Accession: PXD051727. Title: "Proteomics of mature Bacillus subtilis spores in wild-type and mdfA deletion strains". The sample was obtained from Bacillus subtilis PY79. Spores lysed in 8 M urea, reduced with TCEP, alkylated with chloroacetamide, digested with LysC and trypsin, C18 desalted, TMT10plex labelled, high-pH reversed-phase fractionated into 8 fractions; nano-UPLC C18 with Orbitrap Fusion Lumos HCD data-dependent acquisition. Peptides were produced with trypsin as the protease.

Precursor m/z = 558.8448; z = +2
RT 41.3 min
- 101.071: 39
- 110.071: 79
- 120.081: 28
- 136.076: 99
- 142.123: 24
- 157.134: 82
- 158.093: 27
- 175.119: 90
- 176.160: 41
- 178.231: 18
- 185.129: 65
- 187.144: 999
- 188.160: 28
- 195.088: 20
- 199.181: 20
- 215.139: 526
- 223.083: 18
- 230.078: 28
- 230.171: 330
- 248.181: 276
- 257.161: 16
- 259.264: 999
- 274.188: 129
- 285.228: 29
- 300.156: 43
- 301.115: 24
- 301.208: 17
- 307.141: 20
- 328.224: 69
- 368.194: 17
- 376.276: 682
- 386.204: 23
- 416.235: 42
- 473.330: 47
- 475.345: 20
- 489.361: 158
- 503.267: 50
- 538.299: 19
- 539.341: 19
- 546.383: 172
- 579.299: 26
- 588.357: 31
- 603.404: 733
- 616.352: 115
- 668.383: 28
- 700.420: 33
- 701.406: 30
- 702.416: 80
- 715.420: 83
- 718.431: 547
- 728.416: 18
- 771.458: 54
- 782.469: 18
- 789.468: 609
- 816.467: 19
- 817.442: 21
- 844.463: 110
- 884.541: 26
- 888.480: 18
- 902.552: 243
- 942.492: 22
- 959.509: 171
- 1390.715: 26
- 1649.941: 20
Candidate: TIIADGGIK(+229.16)
Confidence: 99%
Monoisotopic mass: 1115.6753 Da
Mass error: -0.2 ppm
Matched intensity: 64%
Bond coverage: 7 of 8
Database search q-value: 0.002
Taxon: Bacillus subtilis
Precursor neutral mass: 1115.675 Da
Order not shown by the fragments: T1-I2
Annotation:
| m/z | ion |
|---|---|
| 376.28 | y1 |
| 489.36 | y2 |
| 546.38 | y3 |
| 603.40 | y4 |
| 718.43 | y5 |
| 789.47 | y6 |
| 902.55 | y7 |
| 215.14 | b2 |
| 328.22 | b3 |
| 700.42 | y5-H2O |
| 701.41 | y5-NH3 |
| 771.46 | y6-H2O |
| 884.54 | y7-H2O |
| 187.14 | a2 |
| 157.13 | int(IA-CO) |
| 185.13 | int(IA) |
| 230.08 | int(DGG) |
| 300.16 | int(IAD) |
| 301.12 | int(ADGG) |
| 230.17 | whole tag |